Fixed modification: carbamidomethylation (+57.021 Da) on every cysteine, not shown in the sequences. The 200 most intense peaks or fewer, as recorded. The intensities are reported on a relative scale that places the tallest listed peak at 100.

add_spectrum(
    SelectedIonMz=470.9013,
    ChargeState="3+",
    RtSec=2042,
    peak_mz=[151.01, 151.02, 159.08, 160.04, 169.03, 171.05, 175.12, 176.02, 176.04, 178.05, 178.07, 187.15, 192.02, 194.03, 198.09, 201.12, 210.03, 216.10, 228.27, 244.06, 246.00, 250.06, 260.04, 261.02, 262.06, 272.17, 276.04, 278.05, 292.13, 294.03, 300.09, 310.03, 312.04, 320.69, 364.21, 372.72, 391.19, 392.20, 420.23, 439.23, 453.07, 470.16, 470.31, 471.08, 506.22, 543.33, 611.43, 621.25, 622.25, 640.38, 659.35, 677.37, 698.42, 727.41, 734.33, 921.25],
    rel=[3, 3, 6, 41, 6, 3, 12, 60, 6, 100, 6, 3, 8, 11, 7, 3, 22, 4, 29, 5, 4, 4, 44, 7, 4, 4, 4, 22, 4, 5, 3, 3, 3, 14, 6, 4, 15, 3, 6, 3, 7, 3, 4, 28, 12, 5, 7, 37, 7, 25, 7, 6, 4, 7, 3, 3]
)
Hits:
- KYQVGTIDDSER (very strong)
Precursor mass error: +2.4 ppm
Matched intensity: 17%
Backbone bonds with an ion: 6 of 11
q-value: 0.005
Observed mass: 1409.682 Da
Order not shown by the fragments: K1-Q3, V4-T6, S10-E11
Annotated peaks: 175.12 y1; 391.19 y3; 392.20 y3 isotope; 420.23 b3; 506.22 y4; 621.25 y5; 622.25 y5 isotope; 659.35 b6-H2O; 677.37 b6; 734.33 y6

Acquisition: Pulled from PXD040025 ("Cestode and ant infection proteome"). Sample: Temnothorax nylanderi. The study asks how the cestode Anomotaenia brevis changes its ant intermediate host Temnothorax nylanderi, which lives longer and changes behaviour and colour when infected. Haemolymph proteomes of infected ants and uninfected ants were compared to find parasite-secreted proteins and shifts in host proteins. The sample was digested using trypsin. Fragmentation: HCD; instrument: Q Exactive HF.